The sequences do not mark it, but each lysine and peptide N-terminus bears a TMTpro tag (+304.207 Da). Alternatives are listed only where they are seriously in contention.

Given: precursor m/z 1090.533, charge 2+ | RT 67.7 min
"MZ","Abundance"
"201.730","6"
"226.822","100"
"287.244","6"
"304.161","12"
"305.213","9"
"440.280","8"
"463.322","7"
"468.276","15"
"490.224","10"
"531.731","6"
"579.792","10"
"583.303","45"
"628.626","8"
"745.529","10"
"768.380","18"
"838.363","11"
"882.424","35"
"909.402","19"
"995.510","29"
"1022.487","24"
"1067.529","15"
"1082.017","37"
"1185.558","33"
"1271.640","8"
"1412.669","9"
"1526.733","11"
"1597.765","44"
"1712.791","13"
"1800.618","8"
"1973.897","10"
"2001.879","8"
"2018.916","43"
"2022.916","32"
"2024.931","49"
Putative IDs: {"YDANNIYLAANYGET[Formyl]R": "85%"}
Explained intensity: 55% | Measured neutral mass: 2179.051 Da
Ion assignments: 304.16: y2 | 305.21: cleaved tag | 440.28: a1 | 468.28: b1 | 490.22: y4 | 583.30: b2 | 768.38: b4 | 838.36: y7 | 882.42: b5 | 909.40: y8 | 995.51: b6 | 1022.49: y9 | 1082.02: precursor-17^2 | 1185.56: y10 | 1271.64: b8 | 1412.67: y12 | 1526.73: y13 | 1597.77: y14 | 1712.79: y15

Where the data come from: Digestion enzyme: trypsin. Source instrument: Orbitrap Fusion Lumos.